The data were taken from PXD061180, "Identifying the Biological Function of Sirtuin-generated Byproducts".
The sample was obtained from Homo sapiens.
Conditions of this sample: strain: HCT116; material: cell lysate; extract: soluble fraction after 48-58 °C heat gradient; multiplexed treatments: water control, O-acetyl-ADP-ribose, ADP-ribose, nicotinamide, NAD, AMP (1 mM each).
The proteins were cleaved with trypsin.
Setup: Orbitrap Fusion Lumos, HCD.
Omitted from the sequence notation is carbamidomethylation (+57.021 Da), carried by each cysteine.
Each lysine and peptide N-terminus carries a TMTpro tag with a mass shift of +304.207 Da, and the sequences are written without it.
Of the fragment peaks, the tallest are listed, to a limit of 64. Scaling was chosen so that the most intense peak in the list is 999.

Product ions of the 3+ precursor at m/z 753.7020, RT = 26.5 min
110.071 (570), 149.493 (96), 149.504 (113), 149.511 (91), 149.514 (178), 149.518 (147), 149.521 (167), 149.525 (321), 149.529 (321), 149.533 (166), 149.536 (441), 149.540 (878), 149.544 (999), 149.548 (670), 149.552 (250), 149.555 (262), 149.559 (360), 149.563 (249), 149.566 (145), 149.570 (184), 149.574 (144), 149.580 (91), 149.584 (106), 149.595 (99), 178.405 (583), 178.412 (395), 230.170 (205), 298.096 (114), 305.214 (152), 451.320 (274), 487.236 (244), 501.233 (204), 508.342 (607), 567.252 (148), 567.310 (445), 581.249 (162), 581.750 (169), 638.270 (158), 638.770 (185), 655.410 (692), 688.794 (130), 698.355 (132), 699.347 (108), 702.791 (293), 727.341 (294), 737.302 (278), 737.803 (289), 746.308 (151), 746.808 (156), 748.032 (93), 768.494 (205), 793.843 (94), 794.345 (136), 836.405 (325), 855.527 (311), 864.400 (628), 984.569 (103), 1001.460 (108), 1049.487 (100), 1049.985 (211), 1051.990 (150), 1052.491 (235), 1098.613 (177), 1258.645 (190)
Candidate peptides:
1) FDCHHCNESLFGK | 99%
Elemental formula: C86[13C]14H149N23[15N]4O28S2 | Theoretical neutral mass: 2258.0858 Da | Precursor mass error: -0.7 ppm | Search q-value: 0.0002 | Protein: Four and a half LIM domains protein 2 (FHL2, Q14192) | Species: Homo sapiens | Measured neutral mass: 2258.084 Da | Order not shown by the fragments: F1-D2
Identified fragments: y1 = 451.32 | y2 = 508.34 | y3 = 655.41 | y4 = 768.49 | y5 = 855.53 | y6 = 984.57 | y7 = 1098.61 | y8 = 1258.65 | y9^2 = 698.36 | b2 = 567.31 | b3 = 727.34 | b4 = 864.40 | b5 = 1001.46 | b5^2 = 501.23 | b6^2 = 581.25 | b7^2 = 638.27 | b8^2 = 702.79 | b9^2 = 746.31 | b9-18^2 = 737.30 | b10-18^2 = 793.84 | a3 = 699.35 | a4 = 836.41 | precursor-17^3 = 748.03 | internal CH = 298.10 | immonium H = 110.07 | whole tag = 305.21 | b6^2+i = 581.75 | b7^2+i = 638.77 | b9-18^2+i = 737.80 | b9^2+i = 746.81 | b10-18^2+i = 794.35